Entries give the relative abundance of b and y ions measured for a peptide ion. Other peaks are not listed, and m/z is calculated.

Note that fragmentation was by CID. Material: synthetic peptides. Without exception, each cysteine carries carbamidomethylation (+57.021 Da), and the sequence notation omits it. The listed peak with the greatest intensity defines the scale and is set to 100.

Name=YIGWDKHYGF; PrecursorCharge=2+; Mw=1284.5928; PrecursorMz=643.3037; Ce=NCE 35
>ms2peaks
(223.108;2.0) y2+
(277.155;19.0) b2+
(326.166;3.0) y5++
(334.176;6.0) b3+
(382.192;6.0) b6++
(386.171;7.0) y3+
(450.722;15.0) b7++
(505.230;46.0) y8++
(520.255;10.0) b4+
(523.230;13.0) y4+
(532.253;22.0) b8++
(560.764;100.0) b9++
(561.772;30.0) y9++
(635.282;44.0) b5+
(651.325;8.0) y5+
(763.377;6.0) b6+
(766.352;18.0) y6+
(900.436;6.0) b7+
(952.431;4.0) y7+
(1009.453;37.0) y8+
(1063.500;4.0) b8+
(1120.521;5.0) b9+
(1122.537;2.0) y9+

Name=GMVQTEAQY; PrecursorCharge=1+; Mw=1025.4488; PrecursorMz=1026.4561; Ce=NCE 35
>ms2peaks
(381.177;1.0) y3+
(416.196;2.0) b4+
(510.219;3.0) y4+
(517.244;5.0) b5+
(611.267;18.0) y5+
(646.286;31.0) b6+
(717.324;46.0) b7+
(739.326;13.0) y6+
(838.394;8.0) y7+
(845.382;100.0) b8+

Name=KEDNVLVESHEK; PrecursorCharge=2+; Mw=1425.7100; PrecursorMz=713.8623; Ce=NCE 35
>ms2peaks
(258.145;9.7) b2+
(276.155;9.7) y2+
(364.682;9.7) y6++
(373.172;6.5) b3+
(399.721;3.2) b7++
(413.214;6.5) y3+
(421.224;19.4) y7++
(464.243;3.2) b8++
(470.759;19.4) y8++
(487.215;9.7) b4+
(500.246;35.5) y4+
(507.759;6.5) b9++
(527.780;12.9) y9++
(576.288;25.8) b10++
(585.293;54.8) y10++
(586.283;51.6) b5+
(629.289;41.9) y5+
(640.810;48.4) b11++
(649.815;100.0) y11++
(699.367;16.1) b6+
(728.357;32.3) y6+
(798.436;22.6) b7+
(841.441;32.3) y7+
(927.478;19.4) b8+
(940.510;16.1) y8+
(1014.510;6.5) b9+
(1054.553;16.1) y9+
(1151.569;19.4) b10+
(1169.580;12.9) y10+
(1280.612;16.1) b11+
(1298.622;22.6) y11+

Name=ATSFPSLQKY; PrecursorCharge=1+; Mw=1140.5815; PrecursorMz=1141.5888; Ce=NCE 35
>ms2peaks
(438.235;4.0) y3+
(504.245;1.0) b5+
(551.319;7.0) y4+
(591.277;1.0) b6+
(638.351;3.0) y5+
(704.361;9.0) b7+
(735.404;100.0) y6+
(832.420;14.0) b8+
(882.472;28.0) y7+
(960.515;22.0) b9+
(969.504;24.0) y8+
(1070.552;3.0) y9+

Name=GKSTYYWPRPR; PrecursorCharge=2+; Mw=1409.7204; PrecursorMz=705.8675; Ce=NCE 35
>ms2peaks
(272.172;38.9) y2+
(273.156;11.1) b3+
(356.206;11.1) y5++
(374.203;5.6) b4+
(428.273;22.2) y3+
(437.738;11.1) y6++
(443.708;5.6) b7++
(519.269;38.9) y7++
(525.326;100.0) y4+
(537.267;16.7) b5+
(570.285;27.8) b9++
(613.309;83.3) y9++
(677.357;77.8) y10++
(711.405;16.7) y5+
(874.468;66.7) y6+
(886.409;44.4) b7+
(1037.532;22.2) y7+
(1138.579;16.7) y8+
(1139.563;72.2) b9+
(1225.611;11.1) y9+
(1236.616;22.2) b10+

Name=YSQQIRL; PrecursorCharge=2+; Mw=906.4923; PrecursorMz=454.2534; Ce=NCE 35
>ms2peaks
(132.102;1.0) y1+
(251.103;31.0) b2+
(288.203;63.0) y2+
(329.206;30.0) y5++
(372.722;7.0) y6++
(379.161;7.0) b3+
(388.706;100.0) b6++
(401.287;38.0) y3+
(507.220;16.0) b4+
(529.346;58.0) y4+
(620.304;20.0) b5+
(657.404;71.0) y5+
(744.436;26.0) y6+
(776.405;10.0) b6+

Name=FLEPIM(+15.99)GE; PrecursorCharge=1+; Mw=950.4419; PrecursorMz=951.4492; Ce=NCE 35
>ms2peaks
(352.117;6.0) y3+
(465.201;3.0) y4+
(487.255;1.0) b4+
(562.254;100.0) y5+
(600.339;7.0) b5+
(691.297;16.0) y6+
(747.375;22.0) b6+
(804.396;45.0) b7+

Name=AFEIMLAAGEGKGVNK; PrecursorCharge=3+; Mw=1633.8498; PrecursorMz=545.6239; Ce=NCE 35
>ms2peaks
(219.113;10.0) b2+
(348.155;4.0) b3+
(394.717;2.0) y8++
(430.235;3.0) y9++
(461.239;3.0) b4+
(465.754;6.0) y10++
(522.296;8.0) y11++
(587.816;12.0) y12++
(592.280;2.0) b5+
(644.358;28.0) y13++
(705.364;1.0) b6+
(708.879;100.0) y14++
(782.414;3.0) y15++

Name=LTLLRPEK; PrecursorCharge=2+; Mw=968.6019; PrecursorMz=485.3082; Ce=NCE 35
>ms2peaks
(147.113;4.0) y1+
(215.139;20.0) b2+
(265.158;3.0) y4++
(276.155;1.0) y2+
(299.208;6.0) b5++
(328.223;12.0) b3+
(373.208;20.0) y3+
(378.242;53.0) y6++
(412.255;10.0) b7++
(428.766;69.0) y7++
(441.307;5.0) b4+
(529.309;30.0) y4+
(597.408;28.0) b5+
(642.393;65.0) y5+
(694.461;2.0) b6+
(755.477;100.0) y6+
(823.504;24.0) b7+
(856.525;20.0) y7+